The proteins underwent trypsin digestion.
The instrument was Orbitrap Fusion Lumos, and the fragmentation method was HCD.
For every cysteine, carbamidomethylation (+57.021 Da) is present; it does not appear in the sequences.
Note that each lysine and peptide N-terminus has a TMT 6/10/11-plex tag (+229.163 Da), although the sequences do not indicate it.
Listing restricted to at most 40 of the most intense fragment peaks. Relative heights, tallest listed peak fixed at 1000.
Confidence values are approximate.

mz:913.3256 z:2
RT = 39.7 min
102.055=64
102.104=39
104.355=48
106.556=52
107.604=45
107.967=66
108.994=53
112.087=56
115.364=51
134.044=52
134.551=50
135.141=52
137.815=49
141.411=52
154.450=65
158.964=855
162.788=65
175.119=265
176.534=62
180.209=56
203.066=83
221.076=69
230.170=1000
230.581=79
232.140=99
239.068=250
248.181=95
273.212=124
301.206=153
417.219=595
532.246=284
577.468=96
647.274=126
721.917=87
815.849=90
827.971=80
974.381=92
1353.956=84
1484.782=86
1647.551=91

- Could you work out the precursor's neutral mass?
  Computed: 1824.637 Da. Method: (m/z − 1.00728) × 2.

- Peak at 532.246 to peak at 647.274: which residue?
  Observed 115.028, residue mass 115.027, matched to aspartate (D).

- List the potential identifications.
  AGNS(ph)DS(ph)EEDDANGR
How sure: almost certain
Lower-ranked matches: none found

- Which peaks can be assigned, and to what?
  102.055 -> E immonium, 112.087 -> R-NH3 immonium, 175.119 -> y1+, 230.170 -> whole tag, 232.140 -> y2+, 273.212 -> a1+, 301.206 -> b1+, 417.219 -> y4+, 532.246 -> y5+, 647.274 -> y6+, 974.381 -> y9-H3PO4+

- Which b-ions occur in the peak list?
  b1.

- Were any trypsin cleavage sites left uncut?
  None present.

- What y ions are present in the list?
  y1, y2, y4, y5 and y6.